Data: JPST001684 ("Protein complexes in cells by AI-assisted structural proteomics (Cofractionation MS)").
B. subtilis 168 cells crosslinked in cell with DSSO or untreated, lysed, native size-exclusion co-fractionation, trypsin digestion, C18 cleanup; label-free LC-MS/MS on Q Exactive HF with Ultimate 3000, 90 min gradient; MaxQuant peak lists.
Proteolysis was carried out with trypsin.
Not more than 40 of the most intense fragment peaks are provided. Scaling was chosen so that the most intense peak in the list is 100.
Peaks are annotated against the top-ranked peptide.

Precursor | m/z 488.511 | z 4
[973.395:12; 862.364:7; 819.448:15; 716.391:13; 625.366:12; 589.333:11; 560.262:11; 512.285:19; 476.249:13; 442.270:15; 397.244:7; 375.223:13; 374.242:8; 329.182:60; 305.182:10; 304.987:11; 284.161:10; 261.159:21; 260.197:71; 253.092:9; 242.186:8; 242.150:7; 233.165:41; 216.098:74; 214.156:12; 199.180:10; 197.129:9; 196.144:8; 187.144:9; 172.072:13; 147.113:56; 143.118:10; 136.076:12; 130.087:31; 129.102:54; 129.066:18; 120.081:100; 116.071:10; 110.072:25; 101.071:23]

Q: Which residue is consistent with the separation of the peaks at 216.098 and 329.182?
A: gap=113.084; residue=leucine or isoleucine (L/I); residue mass=113.084

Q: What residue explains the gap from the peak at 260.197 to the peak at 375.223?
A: Measured gap 115.026 versus residue mass 115.027: a match to aspartate (D).

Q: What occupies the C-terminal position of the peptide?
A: K = lysine.

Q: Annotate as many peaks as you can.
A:
147.113,y1
260.197,y2
375.223,y3
512.285,y4
625.366,y5
819.448,y7
216.098,b2
329.182,b3
442.270,b4
589.333,b5
129.102,y1-H2O
130.087,y1-NH3
242.186,y2-H2O
172.072,int. NG
214.156,int. LQ-CO
233.165,int. LF-CO
242.150,int. LQ
253.092,int. HD
261.159,int. LF
374.242,int. ILF
101.071,imm(Q)
110.072,imm(H)
120.081,imm(F)

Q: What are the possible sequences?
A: TNILFLQNGMGHIHDLK
Confidence in the match: 99%

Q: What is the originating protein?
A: 2-dehydropantoate 2-reductase (panE, O34661), residues 91 to 107.

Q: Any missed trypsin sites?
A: There are none.